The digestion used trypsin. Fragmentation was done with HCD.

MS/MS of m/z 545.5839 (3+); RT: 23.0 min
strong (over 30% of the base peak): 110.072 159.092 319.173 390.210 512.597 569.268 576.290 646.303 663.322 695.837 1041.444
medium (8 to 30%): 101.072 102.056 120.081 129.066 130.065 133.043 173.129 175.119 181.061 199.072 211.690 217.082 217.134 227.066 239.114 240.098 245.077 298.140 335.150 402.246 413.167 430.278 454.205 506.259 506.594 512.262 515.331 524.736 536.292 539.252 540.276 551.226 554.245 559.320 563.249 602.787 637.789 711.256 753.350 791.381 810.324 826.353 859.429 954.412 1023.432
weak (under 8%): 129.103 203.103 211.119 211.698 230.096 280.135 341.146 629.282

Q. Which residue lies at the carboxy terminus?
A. Arginine, written R.

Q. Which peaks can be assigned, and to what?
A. y1 175.12 | y3 319.17 | y4 390.21 | y5 576.29 | y6 663.32 | y7 791.38 | y9 2+ 524.74 | y10 2+ 602.79 | y11 2+ 646.30 | y12 2+ 695.84 | y13 2+ 753.35 | b2 245.08 | y5-NH3 2+ 280.14 | y11-NH3 2+ 637.79 | b2-H2O 227.07 | b4-H2O 413.17 | b5-H2O 569.27 | b7-H2O 826.35 | b8-H2O 954.41 | b9-H2O 1041.44 | a1 102.06 | a2 217.08 | int AG 129.07 | Q immonium 101.07 | C(cam) immonium 133.04 | W immonium 159.09

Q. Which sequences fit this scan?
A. EDVSRPC[+57.0215]QSWAGSR (very strong)